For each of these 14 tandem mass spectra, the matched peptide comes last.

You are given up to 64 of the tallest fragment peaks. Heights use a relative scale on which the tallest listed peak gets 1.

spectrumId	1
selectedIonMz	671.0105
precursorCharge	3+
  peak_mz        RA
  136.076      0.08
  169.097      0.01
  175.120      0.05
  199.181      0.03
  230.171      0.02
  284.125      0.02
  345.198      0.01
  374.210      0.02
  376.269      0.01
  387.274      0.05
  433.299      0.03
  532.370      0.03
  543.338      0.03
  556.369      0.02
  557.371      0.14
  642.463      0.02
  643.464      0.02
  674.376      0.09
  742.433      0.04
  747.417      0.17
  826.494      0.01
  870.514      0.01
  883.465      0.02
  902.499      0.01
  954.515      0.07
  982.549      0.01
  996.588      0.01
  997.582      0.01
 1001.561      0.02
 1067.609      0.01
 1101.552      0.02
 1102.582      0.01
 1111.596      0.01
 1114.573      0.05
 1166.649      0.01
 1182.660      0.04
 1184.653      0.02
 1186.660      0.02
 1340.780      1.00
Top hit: (+229.16)-LAEMPADSGYPAYLGAR (fairly high, 90%)
Residues whose order the peaks leave open: L1-E3, P5-G9, P11-A16
Interpreted peaks: immonium Y (136.076), y1 (175.120), intact tag (230.171), int PAD (284.125), y7^2 (374.210), b3 (543.338), b4 (674.376), y7 (747.417), b9 (1101.552)

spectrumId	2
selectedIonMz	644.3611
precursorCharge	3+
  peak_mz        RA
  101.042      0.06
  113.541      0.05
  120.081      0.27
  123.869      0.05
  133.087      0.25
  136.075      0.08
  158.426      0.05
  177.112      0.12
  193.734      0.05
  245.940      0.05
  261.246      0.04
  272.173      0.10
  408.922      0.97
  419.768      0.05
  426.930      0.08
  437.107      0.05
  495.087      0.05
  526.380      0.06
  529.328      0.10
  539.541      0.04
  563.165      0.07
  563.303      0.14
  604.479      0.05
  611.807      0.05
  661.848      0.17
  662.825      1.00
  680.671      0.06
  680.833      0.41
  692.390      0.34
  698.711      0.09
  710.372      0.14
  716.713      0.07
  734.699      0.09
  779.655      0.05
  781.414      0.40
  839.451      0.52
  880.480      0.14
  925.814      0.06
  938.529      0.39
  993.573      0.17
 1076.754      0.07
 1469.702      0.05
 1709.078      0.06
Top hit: (+229.16)-LADYFVLVAFGPHPR (high, 99%)
Residues whose order the peaks leave open: L1-D3, G11-H13, P14-R15
Interpreted peaks: immonium F (120.081), immonium Y (136.075), y2 (272.173), b3 (529.328), y5 (563.303), b4 (692.390), y6 (710.372), y7 (781.414), b5 (839.451), y8 (880.480), b6 (938.529), y9 (993.573)

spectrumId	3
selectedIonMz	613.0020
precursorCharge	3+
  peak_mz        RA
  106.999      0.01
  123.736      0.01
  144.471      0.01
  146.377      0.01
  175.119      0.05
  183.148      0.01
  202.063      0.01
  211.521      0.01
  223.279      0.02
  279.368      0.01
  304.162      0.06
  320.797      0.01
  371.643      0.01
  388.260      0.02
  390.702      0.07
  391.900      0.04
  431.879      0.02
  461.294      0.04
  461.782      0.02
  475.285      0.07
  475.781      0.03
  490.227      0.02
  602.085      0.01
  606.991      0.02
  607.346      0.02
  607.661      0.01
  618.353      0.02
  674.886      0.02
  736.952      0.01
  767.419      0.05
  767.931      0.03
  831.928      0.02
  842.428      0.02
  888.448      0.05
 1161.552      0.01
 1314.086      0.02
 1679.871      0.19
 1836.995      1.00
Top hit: (+229.16)-K(+229.16)STC(+71.04)PSTLGEER (fairly high, 90%)
Residues whose order the peaks leave open: K1-T3, P5-L8, G9-E10
Interpreted peaks: y1 (175.119), y2 (304.162), b3^2 (388.260), b4^2 (475.285), y4 (490.227), precursor-H2O^3 (606.991), b10^2 (767.419), b11^2 (831.928), y8 (888.448), precursor (1836.995)

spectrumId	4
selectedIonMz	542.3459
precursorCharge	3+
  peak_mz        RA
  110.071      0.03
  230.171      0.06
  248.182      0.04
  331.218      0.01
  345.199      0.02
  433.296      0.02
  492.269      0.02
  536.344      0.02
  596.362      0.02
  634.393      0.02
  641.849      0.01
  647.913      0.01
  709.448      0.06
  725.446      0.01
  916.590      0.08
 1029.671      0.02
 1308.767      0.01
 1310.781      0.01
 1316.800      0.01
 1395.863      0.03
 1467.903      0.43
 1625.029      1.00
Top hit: (+229.16)-TLK(+229.16)DLYGK(+229.16) (fairly high, 90%)
Residues whose order the peaks leave open: L2-D4, G7-K8
Interpreted peaks: intact tag (230.171), b1 (331.218), y2 (433.296), precursor-H2O^3 (536.344), y3 (596.362), y7^2 (647.913), y4 (709.448), b4 (916.590), b5 (1029.671), precursor (1625.029)

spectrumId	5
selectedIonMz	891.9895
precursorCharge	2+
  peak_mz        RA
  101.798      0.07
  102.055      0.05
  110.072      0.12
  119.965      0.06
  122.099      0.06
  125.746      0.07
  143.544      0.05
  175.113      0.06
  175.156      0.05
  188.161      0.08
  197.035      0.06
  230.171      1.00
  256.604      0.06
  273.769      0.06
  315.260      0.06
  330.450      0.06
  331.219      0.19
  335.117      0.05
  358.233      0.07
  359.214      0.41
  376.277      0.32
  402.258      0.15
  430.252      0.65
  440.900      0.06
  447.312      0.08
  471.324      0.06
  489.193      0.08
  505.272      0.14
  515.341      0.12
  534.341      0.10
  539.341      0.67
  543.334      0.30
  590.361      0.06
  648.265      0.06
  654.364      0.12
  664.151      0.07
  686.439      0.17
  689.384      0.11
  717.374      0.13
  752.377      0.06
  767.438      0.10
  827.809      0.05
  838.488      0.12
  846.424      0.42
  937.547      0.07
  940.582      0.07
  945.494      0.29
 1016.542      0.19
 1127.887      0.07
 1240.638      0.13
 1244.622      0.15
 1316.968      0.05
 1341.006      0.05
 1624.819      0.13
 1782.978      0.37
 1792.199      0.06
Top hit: (+229.16)-EAIC(+71.04)EVALDYK(+229.16) (high, 99%)
Residues whose order the peaks leave open: none
Interpreted peaks: immonium E (102.055), intact tag (230.171), a1 (331.219), b1 (359.214), y1 (376.277), a2 (402.258), b2 (430.252), a3 (515.341), y2 (539.341), b3 (543.334), y3 (654.364), a4 (689.384), b4 (717.374), y4 (767.438), y5 (838.488), b5 (846.424), y6 (937.547), b6 (945.494), b7 (1016.542), y8 (1240.638), b9 (1244.622), precursor (1782.978)

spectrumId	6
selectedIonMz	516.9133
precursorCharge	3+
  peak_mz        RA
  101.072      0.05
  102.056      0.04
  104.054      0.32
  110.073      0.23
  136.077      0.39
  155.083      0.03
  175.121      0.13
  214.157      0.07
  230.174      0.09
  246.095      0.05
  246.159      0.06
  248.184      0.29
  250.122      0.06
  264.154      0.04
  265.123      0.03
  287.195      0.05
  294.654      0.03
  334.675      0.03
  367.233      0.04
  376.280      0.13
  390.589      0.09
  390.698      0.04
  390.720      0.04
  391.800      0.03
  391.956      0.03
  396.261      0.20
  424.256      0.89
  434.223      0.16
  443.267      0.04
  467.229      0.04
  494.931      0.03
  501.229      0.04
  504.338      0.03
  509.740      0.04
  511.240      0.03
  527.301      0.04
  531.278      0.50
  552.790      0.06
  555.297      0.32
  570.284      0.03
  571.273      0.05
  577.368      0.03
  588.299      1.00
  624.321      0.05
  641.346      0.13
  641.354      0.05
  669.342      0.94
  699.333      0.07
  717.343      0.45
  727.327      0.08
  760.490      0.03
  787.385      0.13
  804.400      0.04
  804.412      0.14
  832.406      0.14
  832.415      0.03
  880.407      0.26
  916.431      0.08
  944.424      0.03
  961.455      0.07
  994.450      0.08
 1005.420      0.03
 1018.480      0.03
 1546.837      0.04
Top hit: (+229.16)-GHMNYEGPGMAR (high, 99%)
Residues whose order the peaks leave open: G9-M10
Interpreted peaks: immonium E (102.056), immonium M (104.054), immonium H (110.073), immonium Y (136.077), int GP (155.083), y1 (175.121), intact tag (230.174), int MN (246.095), y2 (246.159), b1 (287.195), y6^2 (294.654), a2 (396.261), b2 (424.256), y4 (434.223), b7-NH3^2 (501.229), b7^2 (509.740), precursor-NH3^3 (511.240), a3 (527.301), y5 (531.278), b3 (555.297), y6-NH3 (571.273), y6 (588.299), a4 (641.346), b4 (669.342), y7-H2O (699.333), y7 (717.343), a5 (804.412), b5 (832.406), y8 (880.407), b6-NH3 (944.424), b6 (961.455), y9 (994.450), b7 (1018.480)

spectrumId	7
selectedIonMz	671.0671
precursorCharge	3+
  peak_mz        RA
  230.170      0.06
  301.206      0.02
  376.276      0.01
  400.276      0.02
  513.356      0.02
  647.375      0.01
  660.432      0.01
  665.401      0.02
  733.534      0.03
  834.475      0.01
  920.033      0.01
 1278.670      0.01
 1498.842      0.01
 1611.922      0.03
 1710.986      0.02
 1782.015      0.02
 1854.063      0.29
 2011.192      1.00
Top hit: (+229.16)-AVLFC(+71.04)LSEDK(+229.16)K(+229.16) (fairly high, 90%)
Residues whose order the peaks leave open: L6-D9
Interpreted peaks: intact tag (230.170), b1 (301.206), y1 (376.276), b2 (400.276), b3 (513.356), b4 (660.432), y2 (733.534), b5 (834.475), b9 (1278.670), y8 (1498.842), y9 (1611.922), y10 (1710.986), precursor (2011.192)

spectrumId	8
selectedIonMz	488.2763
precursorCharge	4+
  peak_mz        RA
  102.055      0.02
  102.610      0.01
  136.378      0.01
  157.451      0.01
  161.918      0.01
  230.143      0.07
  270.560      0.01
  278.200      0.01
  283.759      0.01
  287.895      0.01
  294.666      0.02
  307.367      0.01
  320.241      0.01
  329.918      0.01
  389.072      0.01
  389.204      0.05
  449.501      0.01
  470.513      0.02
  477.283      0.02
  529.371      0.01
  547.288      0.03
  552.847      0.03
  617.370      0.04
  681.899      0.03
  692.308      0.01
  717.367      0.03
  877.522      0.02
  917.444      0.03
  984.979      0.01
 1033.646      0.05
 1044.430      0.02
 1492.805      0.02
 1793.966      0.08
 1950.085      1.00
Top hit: (+229.16)-K(+229.16)LFADAEEEQRR (fairly high, 90%)
Residues whose order the peaks leave open: K1-D5, Q10-R12
Interpreted peaks: immonium E (102.055), y3^2 (230.143), y4^2 (294.666), b6^2 (552.847), b7^2 (617.370), b8^2 (681.899), y5 (717.367), y7 (917.444), b5 (1033.646), precursor (1950.085)

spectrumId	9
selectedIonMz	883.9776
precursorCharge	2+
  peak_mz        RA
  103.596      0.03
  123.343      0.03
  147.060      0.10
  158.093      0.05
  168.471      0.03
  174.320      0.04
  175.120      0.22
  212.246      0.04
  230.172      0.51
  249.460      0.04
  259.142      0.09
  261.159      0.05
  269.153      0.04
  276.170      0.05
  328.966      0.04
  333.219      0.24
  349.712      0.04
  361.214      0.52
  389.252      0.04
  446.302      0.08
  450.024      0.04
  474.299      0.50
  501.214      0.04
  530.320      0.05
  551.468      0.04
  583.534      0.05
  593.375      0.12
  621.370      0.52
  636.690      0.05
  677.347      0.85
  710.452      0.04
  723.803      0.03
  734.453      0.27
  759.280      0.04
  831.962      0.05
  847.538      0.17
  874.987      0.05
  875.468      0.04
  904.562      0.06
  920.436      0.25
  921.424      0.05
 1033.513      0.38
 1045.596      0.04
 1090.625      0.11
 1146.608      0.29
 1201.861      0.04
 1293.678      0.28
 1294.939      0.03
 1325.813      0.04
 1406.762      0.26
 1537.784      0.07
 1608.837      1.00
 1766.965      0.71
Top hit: (+229.16)-MLFLLGADGGC(+71.04)ITR (high, 99%)
Residues whose order the peaks leave open: A7-D8, G9-C11
Interpreted peaks: y1-NH3 (158.093), y1 (175.120), intact tag (230.172), y2-NH3 (259.142), y2 (276.170), a1 (333.219), b1 (361.214), y3 (389.252), a2 (446.302), b2 (474.299), a3 (593.375), b3 (621.370), y6 (677.347), b4 (734.453), b5 (847.538), precursor-H2O^2 (874.987), precursor-NH3^2 (875.468), b6 (904.562), y9 (920.436), y10 (1033.513), b8 (1090.625), y11 (1146.608), y12 (1293.678), y13 (1406.762), precursor (1766.965)

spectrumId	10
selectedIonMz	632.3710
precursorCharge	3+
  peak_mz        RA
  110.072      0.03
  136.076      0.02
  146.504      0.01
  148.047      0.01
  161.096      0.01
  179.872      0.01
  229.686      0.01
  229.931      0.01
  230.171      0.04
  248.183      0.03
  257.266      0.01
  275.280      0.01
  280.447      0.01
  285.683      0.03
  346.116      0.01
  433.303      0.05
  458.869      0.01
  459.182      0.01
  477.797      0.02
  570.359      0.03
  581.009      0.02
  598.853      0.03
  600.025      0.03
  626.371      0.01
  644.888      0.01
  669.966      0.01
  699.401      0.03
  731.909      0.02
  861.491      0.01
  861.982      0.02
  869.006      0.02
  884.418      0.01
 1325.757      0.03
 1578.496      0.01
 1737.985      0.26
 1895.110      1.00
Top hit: (+229.16)-FK(+229.16)YGIEEHGK(+229.16) (fairly high, 90%)
Residues whose order the peaks leave open: F1-G4, I5-E6, G9-K10
Interpreted peaks: immonium H (110.072), immonium Y (136.076), intact tag (230.171), y3^2 (285.683), y2 (433.303), b4^2 (477.797), y3 (570.359), precursor-H2O^3 (626.371), y4 (699.401), b8^2 (731.909), b7 (1325.757), precursor (1895.110)

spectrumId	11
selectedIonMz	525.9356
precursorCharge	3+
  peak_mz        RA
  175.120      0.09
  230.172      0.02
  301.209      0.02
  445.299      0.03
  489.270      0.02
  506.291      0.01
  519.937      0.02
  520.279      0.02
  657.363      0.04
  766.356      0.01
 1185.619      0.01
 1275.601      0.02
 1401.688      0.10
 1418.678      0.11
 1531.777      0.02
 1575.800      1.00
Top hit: (+229.16)-APQTGSREETDR (fairly high, 90%)
Residues whose order the peaks leave open: P2-E9, T10-D11
Interpreted peaks: y1 (175.120), intact tag (230.172), b1 (301.209), precursor-H2O^3 (519.937), b8-NH3^2 (520.279), b9 (1185.619), y11 (1275.601), b11 (1401.688), precursor (1575.800)

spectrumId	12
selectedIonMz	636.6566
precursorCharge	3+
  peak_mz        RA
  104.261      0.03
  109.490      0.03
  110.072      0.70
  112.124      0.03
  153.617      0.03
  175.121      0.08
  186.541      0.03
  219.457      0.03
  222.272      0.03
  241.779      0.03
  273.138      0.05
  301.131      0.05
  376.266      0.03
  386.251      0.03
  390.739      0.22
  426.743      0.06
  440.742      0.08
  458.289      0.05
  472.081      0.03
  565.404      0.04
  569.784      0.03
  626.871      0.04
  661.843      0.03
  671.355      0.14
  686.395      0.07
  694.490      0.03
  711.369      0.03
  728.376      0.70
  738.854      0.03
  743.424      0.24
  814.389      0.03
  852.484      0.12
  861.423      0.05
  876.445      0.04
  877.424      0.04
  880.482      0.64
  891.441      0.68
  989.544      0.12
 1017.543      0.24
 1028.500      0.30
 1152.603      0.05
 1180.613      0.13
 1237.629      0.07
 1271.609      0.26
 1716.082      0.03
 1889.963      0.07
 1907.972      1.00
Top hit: (+229.16)-IDVEGHHYGPSSPQR (high, 99%)
Residues whose order the peaks leave open: I1-D2, V3-E4, P10-Q14
Interpreted peaks: immonium H (110.072), y1 (175.121), int HY-CO (273.138), int HY (301.131), b6^2 (440.742), b2 (458.289), y6 (671.355), b4 (686.395), y7 (728.376), b5 (743.424), a6 (852.484), b6 (880.482), y8 (891.441), a7 (989.544), b7 (1017.543), y9 (1028.500), b8 (1180.613), b9 (1237.629), precursor (1907.972)

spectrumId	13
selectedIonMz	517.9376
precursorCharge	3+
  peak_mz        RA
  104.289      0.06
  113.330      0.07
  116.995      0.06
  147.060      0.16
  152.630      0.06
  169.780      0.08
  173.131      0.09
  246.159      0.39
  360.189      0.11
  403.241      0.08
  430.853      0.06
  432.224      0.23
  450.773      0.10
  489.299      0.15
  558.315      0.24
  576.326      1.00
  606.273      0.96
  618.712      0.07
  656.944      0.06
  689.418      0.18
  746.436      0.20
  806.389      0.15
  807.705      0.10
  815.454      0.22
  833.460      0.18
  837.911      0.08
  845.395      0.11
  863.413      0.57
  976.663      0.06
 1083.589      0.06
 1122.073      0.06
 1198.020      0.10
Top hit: (+229.16)-TSASIGSLC(+71.04)ADAR (high, 99%)
Residues whose order the peaks leave open: T1-S4, A10-D11, A12-R13
Interpreted peaks: y2 (246.159), y4 (432.224), b4-H2O (558.315), b4 (576.326), y5 (606.273), b6 (746.436), y7 (806.389), b7-H2O (815.454), b7 (833.460), y8-H2O (845.395), y8 (863.413)

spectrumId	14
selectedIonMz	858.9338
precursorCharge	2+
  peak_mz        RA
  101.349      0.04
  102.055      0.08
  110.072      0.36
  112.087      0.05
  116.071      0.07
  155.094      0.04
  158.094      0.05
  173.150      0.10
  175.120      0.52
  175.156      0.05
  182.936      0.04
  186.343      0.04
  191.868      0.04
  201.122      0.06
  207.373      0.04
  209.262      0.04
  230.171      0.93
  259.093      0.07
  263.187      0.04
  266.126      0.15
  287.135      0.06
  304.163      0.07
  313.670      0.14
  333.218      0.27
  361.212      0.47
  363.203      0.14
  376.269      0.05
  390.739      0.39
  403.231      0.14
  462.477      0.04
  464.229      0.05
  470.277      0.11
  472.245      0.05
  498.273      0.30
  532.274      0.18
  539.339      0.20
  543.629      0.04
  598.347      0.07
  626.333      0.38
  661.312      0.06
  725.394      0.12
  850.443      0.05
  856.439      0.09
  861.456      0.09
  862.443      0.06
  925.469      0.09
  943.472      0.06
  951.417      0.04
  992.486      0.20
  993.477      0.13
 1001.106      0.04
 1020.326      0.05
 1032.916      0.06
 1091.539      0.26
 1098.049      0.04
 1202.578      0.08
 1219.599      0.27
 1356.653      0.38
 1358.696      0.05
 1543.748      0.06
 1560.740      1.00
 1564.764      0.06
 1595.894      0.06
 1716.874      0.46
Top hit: (+229.16)-MHQVMSIEEVER (high, 99%)
Residues whose order the peaks leave open: none
Interpreted peaks: immonium E (102.055), immonium H (110.072), immonium R-NH3 (112.087), y1-NH3 (158.094), y1 (175.120), intact tag (230.171), int EE (259.093), int HQ (266.126), y2-NH3 (287.135), y2 (304.163), a1 (333.218), b1 (361.212), y3 (403.231), a2 (470.277), b6^2 (472.245), b2 (498.273), y4 (532.274), b3 (626.333), y5 (661.312), b4 (725.394), b5 (856.439), b6-H2O (925.469), b6 (943.472), y8 (992.486), y9 (1091.539), y10-NH3 (1202.578), y10 (1219.599), y11 (1356.653), precursor (1716.874)

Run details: Sample species: Mus musculus. Myelin purified from brain by sucrose gradient; acetone precipitation, DTT reduction, acrylamide alkylation, trypsin digestion, TMTsixplex labelling, OFFGEL fractionation (12 fractions), StageTip desalting; Easy-nLC C18 60 min gradient, Orbitrap Velos HCD top10. Digest: trypsin. Analysis was carried out on LTQ Orbitrap Velos. Fragment m/z values are singly charged equivalents where a charge could be assigned, and as recorded otherwise.